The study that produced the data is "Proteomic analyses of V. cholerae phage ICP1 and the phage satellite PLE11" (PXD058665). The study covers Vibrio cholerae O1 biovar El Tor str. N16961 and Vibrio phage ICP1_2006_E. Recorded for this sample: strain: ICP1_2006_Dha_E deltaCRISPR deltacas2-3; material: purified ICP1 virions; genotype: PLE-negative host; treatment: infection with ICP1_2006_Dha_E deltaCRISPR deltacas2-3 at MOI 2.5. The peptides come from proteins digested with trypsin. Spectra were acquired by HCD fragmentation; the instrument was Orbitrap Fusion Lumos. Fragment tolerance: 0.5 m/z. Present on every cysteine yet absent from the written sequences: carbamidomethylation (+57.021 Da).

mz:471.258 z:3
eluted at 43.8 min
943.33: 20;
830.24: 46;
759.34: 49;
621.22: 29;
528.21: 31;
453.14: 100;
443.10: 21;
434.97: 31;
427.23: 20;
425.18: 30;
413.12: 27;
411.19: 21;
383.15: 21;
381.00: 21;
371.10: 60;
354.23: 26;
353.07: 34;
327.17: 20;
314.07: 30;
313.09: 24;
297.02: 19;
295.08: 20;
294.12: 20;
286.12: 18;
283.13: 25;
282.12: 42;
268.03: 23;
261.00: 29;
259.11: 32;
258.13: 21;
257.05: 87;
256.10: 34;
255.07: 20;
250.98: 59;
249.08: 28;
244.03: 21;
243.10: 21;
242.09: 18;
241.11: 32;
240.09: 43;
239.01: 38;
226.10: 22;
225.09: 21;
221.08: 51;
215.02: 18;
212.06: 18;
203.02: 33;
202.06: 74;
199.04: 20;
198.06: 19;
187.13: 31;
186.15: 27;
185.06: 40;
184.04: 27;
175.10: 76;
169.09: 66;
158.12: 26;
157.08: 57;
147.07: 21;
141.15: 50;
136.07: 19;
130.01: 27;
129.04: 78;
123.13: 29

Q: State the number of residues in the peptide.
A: The peptide is 13 residues long.

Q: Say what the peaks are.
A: y1+ (175.10) | y4+ (528.21) | y6+ (759.34) | y7+ (830.24) | y8+ (943.33) | b2+ (202.06) | b7++ (327.17) | y1-H2O+ (157.08) | y2-NH3+ (286.12) | b2-H2O+ (184.04) | b2-NH3+ (185.06)

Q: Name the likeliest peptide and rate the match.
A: SNVPALAACPQKR, probability 0.99

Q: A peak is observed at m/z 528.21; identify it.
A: It is y4+ at m/z 528.21: the last 4 residues (PQKR), charge 1+.

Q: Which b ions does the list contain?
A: b2 and b7.